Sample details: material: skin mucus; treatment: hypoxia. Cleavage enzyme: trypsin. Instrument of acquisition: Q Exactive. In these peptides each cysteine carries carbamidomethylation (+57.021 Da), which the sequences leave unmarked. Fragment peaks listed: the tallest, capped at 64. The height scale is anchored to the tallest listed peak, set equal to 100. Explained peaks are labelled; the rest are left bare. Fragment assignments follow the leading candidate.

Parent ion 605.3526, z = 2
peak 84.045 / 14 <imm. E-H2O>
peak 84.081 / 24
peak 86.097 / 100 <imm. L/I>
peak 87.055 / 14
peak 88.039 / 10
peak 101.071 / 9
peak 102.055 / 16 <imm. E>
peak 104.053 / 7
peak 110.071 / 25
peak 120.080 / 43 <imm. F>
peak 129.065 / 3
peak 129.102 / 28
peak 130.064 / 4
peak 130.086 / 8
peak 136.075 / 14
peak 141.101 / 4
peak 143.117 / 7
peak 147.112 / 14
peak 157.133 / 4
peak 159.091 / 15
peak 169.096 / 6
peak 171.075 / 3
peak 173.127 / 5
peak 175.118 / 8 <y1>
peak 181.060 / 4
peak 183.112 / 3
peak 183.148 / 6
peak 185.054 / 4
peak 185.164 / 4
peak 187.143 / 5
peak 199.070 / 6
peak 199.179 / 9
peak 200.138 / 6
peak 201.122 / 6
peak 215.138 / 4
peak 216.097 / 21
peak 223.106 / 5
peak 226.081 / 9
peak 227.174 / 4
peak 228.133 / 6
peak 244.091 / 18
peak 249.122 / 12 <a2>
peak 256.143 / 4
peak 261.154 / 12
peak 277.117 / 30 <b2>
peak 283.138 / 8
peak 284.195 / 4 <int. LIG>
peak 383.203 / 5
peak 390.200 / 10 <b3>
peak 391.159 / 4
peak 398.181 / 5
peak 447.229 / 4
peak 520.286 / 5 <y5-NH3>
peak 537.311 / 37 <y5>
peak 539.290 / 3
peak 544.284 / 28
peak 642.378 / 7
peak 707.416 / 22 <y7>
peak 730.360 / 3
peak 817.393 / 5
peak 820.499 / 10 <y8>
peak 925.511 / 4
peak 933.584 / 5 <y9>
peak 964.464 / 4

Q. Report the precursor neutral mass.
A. 1208.691 Da = 2 × (m/z − 1.00728).

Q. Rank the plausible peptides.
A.
1. FELIGIPPAPR	99%

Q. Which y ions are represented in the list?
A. y1, y5, y7, y8 and y9.

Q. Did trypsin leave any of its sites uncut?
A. None present.